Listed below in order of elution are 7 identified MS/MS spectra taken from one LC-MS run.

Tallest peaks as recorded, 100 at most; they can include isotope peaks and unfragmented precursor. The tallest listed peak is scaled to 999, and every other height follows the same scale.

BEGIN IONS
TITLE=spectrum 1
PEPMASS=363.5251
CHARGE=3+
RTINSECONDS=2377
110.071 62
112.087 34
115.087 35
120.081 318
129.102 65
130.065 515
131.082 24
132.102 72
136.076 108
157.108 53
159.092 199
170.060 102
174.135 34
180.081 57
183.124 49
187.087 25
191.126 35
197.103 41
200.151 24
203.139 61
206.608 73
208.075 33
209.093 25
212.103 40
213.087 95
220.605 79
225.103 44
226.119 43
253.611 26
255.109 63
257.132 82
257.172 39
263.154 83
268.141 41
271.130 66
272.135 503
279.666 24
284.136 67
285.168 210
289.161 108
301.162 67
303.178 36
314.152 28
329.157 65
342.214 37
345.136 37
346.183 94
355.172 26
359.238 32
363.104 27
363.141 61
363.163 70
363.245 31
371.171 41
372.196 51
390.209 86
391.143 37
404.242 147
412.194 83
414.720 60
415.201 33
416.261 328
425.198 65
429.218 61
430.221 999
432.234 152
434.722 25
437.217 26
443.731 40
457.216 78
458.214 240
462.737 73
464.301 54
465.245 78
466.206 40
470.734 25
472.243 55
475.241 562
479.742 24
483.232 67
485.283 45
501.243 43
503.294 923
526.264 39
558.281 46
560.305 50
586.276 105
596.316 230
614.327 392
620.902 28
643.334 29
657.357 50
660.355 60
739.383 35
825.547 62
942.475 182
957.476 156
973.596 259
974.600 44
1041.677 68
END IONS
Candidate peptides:
1) RDWQSGRAL, 0.99
Modifications: none
Error: +1.1 ppm
Backbone bonds with an ion: 7 of 8
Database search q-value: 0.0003
Protein match: Filamin-A (FLNA, P21333)
Labelled peaks: 112.087 = Imm-R-NH3, 132.102 = y1+, 159.092 = Imm-W, 203.139 = y2+, 220.605 = b3-H2O++, 255.109 = b2-NH3+, 272.135 = b2+, 285.168 = GRA internal, 301.162 = SGR internal, 342.214 = y3-NH3+, 359.238 = y3+, 372.196 = SGRA internal, 416.261 = y4+, 429.218 = QSGR internal, 430.221 = a3+, 458.214 = b3+, 485.283 = y5-H2O+, 503.294 = y5+, 558.281 = a4+, 586.276 = b4+, 614.327 = y6-NH3+

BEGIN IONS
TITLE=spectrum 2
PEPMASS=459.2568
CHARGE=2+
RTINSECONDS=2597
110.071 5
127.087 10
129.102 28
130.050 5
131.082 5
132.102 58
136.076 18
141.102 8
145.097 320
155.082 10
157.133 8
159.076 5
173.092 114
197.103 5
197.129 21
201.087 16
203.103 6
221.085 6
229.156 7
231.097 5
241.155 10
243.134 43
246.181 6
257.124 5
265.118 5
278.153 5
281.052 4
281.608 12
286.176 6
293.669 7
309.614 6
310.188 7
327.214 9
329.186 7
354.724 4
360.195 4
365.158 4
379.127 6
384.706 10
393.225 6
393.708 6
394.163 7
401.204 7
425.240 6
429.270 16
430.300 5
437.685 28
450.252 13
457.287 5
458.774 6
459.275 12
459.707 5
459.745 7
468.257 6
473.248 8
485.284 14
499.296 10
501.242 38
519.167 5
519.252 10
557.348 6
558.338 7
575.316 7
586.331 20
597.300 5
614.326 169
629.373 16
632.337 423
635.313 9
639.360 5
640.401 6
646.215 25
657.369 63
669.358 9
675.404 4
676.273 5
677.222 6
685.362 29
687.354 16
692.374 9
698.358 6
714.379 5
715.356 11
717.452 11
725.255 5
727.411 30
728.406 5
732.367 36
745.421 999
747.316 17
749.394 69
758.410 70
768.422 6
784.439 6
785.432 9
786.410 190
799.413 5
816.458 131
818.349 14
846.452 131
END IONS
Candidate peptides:
1) TALGRSAEL, 0.99
Modifications: none
Error: +1.4 ppm
Backbone bonds with an ion: 8 of 8
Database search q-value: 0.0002
Protein match: Unconventional myosin-X (MYO10, Q9HD67)
Labelled peaks: 131.082 = SA-CO internal, 132.102 = y1+, 145.097 = a2+, 155.082 = b2-H2O+, 159.076 = SA internal, 173.092 = b2+, 201.087 = AE internal, 243.134 = y2-H2O+, 286.176 = b3+, 293.669 = b6++, 327.214 = LGR internal, 329.186 = b7++, 384.706 = b8-H2O++, 393.708 = b8++, 401.204 = y4-H2O+, 450.252 = p-H2O++, 499.296 = b5+, 558.338 = a6+, 575.316 = y5+, 586.331 = b6+, 614.326 = y6-H2O+, 629.373 = a7+, 632.337 = y6+, 639.360 = b7-H2O+, 657.369 = b7+, 727.411 = y7-H2O+, 745.421 = y7+, 786.410 = b8+, 816.458 = y8+

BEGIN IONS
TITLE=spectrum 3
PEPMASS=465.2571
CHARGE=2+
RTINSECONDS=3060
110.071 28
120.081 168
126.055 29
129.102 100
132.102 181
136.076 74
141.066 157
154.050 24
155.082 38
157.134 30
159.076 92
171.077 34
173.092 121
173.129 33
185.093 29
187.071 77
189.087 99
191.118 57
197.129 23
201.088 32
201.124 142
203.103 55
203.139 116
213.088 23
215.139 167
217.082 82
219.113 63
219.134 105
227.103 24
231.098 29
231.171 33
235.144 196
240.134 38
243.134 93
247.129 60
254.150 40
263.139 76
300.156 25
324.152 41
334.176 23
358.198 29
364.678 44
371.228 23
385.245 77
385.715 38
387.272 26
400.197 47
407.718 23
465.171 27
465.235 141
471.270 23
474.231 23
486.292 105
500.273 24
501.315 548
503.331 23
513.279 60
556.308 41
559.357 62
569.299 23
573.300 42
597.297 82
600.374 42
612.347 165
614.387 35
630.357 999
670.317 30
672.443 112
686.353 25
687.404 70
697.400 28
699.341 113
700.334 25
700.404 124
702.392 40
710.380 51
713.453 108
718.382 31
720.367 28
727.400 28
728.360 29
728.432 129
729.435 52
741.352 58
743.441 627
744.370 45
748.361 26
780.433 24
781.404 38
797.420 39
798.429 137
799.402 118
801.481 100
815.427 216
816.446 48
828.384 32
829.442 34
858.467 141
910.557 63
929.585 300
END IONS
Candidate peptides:
1) ADIENRVL, 0.99
Modifications: none
Error: +2.0 ppm
Backbone bonds with an ion: 7 of 7
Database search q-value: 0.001
Protein match: Tyrosine-protein phosphatase non-receptor type 6 (PTPN6, P29350)
Labelled peaks: 132.102 = y1+, 159.076 = a2+, 187.071 = b2+, 231.171 = y2+, 300.156 = b3+, 387.272 = y3+, 400.197 = ENR internal, 501.315 = y4+, 513.279 = IENR internal, 612.347 = y5-H2O+, 630.357 = y5+, 699.341 = b6+, 743.441 = y6+, 858.467 = y7+

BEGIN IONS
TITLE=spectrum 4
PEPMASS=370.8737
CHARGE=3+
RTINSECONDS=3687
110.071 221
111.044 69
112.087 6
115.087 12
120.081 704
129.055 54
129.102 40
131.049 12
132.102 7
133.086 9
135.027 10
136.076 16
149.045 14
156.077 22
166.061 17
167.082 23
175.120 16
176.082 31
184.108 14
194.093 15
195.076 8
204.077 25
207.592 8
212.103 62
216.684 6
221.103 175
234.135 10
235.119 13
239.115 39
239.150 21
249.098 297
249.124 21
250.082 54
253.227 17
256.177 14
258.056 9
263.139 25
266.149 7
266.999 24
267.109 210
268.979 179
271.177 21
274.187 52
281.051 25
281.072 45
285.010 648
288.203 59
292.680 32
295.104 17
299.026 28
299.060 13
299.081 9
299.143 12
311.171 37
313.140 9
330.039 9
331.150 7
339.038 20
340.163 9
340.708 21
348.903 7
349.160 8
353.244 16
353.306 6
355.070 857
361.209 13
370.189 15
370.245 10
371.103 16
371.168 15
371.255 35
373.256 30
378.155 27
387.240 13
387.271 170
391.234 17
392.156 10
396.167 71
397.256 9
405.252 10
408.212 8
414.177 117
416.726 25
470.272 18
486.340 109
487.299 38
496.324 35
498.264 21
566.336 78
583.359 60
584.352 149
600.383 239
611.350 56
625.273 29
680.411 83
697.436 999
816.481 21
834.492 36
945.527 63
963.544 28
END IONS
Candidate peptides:
1) FEHPNVVRL, 0.99
Modifications: none
Error: +1.0 ppm
Backbone bonds with an ion: 8 of 8
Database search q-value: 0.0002
Labelled peaks: 110.071 = Imm-H, 112.087 = Imm-R-NH3, 120.081 = Imm-F, 132.102 = y1+, 184.108 = PN-CO internal, 207.592 = b3++, 212.103 = PN internal, 235.119 = HP internal, 239.115 = EH-CO internal, 249.098 = EH-H2O internal, 249.124 = a2+, 256.177 = VR internal, 267.109 = EH internal, 271.177 = y2-NH3+, 288.203 = y2+, 311.171 = PNV internal, 313.140 = b5++, 340.708 = y6-NH3++, 349.160 = HPN internal, 387.271 = y3+, 396.167 = b3-H2O+, 414.177 = b3+, 486.340 = y4+, 583.359 = y5-NH3+, 600.383 = y5+, 625.273 = b5+, 680.411 = y6-NH3+, 697.436 = y6+, 834.492 = y7+, 945.527 = y8-H2O+, 963.544 = y8+

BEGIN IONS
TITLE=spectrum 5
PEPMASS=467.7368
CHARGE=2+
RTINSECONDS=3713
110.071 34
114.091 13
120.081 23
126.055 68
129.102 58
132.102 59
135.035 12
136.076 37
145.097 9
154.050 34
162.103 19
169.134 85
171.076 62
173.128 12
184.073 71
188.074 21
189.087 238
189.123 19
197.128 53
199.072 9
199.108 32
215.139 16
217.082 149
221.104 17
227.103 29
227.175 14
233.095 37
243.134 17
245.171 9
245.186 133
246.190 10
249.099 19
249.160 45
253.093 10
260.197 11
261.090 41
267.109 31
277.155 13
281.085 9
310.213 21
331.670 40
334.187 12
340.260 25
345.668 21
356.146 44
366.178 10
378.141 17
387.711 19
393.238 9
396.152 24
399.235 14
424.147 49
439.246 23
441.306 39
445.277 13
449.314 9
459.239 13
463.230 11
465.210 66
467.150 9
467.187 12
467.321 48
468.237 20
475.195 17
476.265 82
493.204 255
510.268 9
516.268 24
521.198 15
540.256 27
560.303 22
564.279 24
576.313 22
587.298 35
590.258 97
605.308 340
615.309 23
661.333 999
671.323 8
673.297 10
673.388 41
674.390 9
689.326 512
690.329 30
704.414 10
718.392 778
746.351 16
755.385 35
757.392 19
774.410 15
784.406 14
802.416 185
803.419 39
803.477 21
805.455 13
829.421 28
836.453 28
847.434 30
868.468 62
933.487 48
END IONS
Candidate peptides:
1) SEIERMGL, 0.99
Modifications: none
Error: +0.1 ppm
Backbone bonds with an ion: 7 of 7
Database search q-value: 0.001
Protein match: Heterogeneous nuclear ribonucleoprotein M (HNRNPM, P52272)
Labelled peaks: 114.091 = y1-H2O+, 132.102 = y1+, 189.087 = a2+, 189.123 = y2+, 199.072 = b2-H2O+, 217.082 = b2+, 399.235 = IER internal, 459.239 = y4-NH3+, 476.265 = y4+, 587.298 = y5-H2O+, 605.308 = y5+, 615.309 = b5+, 718.392 = y6+, 746.351 = b6+, 829.421 = y7-H2O+, 847.434 = y7+
Apparently also in the isolation window: PEEHPVLL/2 at m/z 467.26, with 227.103 = b2+, 245.186 = y2+, 356.146 = b3+, 441.306 = y4+, 493.204 = b4+, 590.258 = b5+, 689.326 = b6+, 836.453 = y7+

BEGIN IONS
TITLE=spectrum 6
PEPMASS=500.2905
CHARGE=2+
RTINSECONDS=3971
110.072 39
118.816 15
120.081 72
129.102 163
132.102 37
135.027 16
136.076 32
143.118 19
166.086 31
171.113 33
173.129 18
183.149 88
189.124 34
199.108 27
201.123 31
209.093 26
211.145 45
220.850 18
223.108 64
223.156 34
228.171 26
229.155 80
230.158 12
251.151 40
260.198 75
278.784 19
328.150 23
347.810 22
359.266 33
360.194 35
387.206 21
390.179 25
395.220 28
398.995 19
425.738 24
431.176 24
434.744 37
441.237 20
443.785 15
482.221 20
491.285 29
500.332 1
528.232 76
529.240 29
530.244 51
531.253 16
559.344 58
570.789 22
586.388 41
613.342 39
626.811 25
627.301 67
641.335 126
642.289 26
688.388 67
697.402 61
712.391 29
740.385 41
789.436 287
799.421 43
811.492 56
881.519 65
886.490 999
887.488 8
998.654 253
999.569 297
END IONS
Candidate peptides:
1) LPTEAEVKL, 0.99
Modifications: none
Error: +1.6 ppm
Backbone bonds with an ion: 7 of 8
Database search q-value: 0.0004
Protein match: Formin-like protein 3 (FMNL3, Q8IVF7)
Labelled peaks: 132.102 = y1+, 171.113 = PT-CO internal, 183.149 = a2+, 199.108 = PT internal, 211.145 = b2+, 228.171 = VK internal, 260.198 = y2+, 328.150 = PTE internal, 359.266 = y3+, 395.220 = y7++, 425.738 = b8-H2O++, 431.176 = TEAE internal, 434.744 = b8++, 441.237 = b4+, 491.285 = p-H2O++, 528.232 = PTEAE internal, 529.240 = PTEAE internal isotope, 559.344 = y5+, 627.301 = PTEAEV internal, 688.388 = y6+, 712.391 = a7+, 740.385 = b7+, 789.436 = y7+, 886.490 = y8+, 887.488 = y8+ isotope, 999.569 = p+

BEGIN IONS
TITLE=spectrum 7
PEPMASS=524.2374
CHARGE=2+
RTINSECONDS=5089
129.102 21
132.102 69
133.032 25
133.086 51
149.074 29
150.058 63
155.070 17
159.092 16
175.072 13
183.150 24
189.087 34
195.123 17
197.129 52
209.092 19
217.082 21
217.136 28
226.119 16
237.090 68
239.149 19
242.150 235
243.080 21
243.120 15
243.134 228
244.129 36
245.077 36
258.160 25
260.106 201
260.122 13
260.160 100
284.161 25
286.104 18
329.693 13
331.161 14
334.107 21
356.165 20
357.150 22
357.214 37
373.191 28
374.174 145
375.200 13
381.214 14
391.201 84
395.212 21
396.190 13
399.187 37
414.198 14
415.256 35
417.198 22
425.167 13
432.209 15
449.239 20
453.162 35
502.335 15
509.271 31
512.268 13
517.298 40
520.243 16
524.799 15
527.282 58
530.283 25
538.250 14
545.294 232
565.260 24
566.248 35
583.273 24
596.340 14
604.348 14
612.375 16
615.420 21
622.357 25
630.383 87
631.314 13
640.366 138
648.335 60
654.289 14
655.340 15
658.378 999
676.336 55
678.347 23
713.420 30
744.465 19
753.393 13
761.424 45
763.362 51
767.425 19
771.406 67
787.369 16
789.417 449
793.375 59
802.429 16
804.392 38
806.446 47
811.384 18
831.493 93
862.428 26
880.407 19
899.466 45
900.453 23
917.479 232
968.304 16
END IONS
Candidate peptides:
1) QPDELLDSM, 0.90
Modifications: none
Error: +1.2 ppm
Backbone bonds with an ion: 4 of 8
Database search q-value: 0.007
Protein match: Oligoribonuclease, mitochondrial (REXO2, Q9Y3B8)
Labelled peaks: 150.058 = y1+, 209.092 = b2-NH3+, 226.119 = b2+, 237.090 = y2+, 334.107 = y3-H2O+, 453.162 = b4-NH3+, 565.260 = b5-H2O+, 566.248 = b5-NH3+, 583.273 = b5+, 678.347 = b6-H2O+, 793.375 = b7-H2O+, 811.384 = b7+, 880.407 = b8-H2O+
Apparently also in the isolation window: KDSTLIMQL/2 at m/z 524.79, with 132.102 = y1+, 244.129 = b2+, 260.160 = y2+, 331.161 = b3+, 391.201 = y3+, 432.209 = b4+, 545.294 = b5+, 658.378 = b6+, 789.417 = b7+, 917.479 = b8+

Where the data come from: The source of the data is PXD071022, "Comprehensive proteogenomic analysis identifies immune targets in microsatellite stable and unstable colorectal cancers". Origin (species): Homo sapiens. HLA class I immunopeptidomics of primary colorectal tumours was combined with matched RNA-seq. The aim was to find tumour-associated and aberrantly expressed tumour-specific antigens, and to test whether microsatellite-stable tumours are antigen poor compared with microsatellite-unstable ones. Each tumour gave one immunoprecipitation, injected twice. Sample conditions: material: primary tumor tissue (large intestine); clinical group: colorectal adenocarcinoma; extract: HLA class I peptides (W6/32 immunoprecipitation). Which protease was used? None; the peptides were measured undigested. Measurements were performed with Orbitrap Ascend as the instrument.